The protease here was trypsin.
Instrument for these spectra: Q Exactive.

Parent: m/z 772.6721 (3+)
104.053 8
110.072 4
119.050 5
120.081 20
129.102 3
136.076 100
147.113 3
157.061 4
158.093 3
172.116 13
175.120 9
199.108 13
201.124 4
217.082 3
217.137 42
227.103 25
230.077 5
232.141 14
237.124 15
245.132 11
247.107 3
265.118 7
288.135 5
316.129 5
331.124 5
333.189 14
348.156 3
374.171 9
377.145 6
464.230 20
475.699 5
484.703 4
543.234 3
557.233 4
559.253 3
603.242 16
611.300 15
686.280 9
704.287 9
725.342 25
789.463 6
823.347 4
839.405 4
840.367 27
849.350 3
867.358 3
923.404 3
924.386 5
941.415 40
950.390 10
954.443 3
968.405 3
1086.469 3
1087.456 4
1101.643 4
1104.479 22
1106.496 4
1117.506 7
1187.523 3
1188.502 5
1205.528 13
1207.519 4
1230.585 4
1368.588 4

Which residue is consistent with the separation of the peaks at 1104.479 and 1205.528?
The two peaks differ by 101.049; this matches threonine (T), residue mass 101.048.

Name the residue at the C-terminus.
Arginine, i.e. R.

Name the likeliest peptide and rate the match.
MLPEFGGDTYTYTDNFMTGR
Match confidence: 99%

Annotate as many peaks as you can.
175.120 -> y1, 232.141 -> y2, 333.189 -> y3, 464.230 -> y4, 611.300 -> y5, 725.342 -> y6, 840.367 -> y7, 941.415 -> y8, 1104.479 -> y9, 1205.528 -> y10, 1368.588 -> y11, 245.132 -> b2, 158.093 -> y1-NH3, 823.347 -> y7-NH3, 924.386 -> y8-NH3, 1086.469 -> y9-H2O, 1087.456 -> y9-NH3, 1187.523 -> y10-H2O, 1188.502 -> y10-NH3, 217.137 -> a2, 199.108 -> PE-CO internal, 217.082 -> DT internal, 227.103 -> PE internal, 230.077 -> DN internal, 237.124 -> TY-CO internal, 247.107 -> TY-H2O internal, 265.118 -> TY internal, 331.124 -> TDN internal, 374.171 -> PEF internal, 377.145 -> DNF internal, 603.242 -> PEFGGD internal, 104.053 -> imm M, 120.081 -> imm F, 136.076 -> imm Y

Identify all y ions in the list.
y1, y2, y3, y4, y5, y6, y7, y8, y9, y10 and y11.

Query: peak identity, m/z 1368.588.
The ion at m/z 1368.588 is y11, corresponding to the last 11 residues (YTYTDNFMTGR), charge 1+.